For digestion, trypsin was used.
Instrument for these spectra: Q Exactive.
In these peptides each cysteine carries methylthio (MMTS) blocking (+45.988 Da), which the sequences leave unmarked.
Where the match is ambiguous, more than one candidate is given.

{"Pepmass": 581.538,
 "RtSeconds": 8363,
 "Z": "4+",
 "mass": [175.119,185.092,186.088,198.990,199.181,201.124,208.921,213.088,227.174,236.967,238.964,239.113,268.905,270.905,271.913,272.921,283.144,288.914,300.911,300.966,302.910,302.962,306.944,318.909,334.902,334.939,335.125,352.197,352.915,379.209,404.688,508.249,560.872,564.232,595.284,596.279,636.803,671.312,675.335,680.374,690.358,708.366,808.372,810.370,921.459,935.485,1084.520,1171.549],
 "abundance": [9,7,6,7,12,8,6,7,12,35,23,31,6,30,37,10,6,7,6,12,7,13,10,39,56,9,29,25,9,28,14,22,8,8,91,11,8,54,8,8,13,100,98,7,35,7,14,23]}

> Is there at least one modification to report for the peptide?
No.

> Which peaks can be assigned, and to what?
175.12 (y1), 199.18 (int(LI-28)), 227.17 (int(LI)), 239.11 (b2), 352.20 (b3), 379.21 (y3), 404.69 (y6^2), 508.25 (y4), 595.28 (b5), 636.80 (y10^2), 671.31 (y5), 680.37 (a6), 690.36 (b6-18), 708.37 (b6), 808.37 (y6), 921.46 (y7), 1084.52 (y8), 1171.55 (y9)

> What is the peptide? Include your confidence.
THLQDLIETTSYIHYEGFR
P(correct): 0.99

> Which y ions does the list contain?
y1, y3, y4, y5, y6, y7, y8, y9 and y10.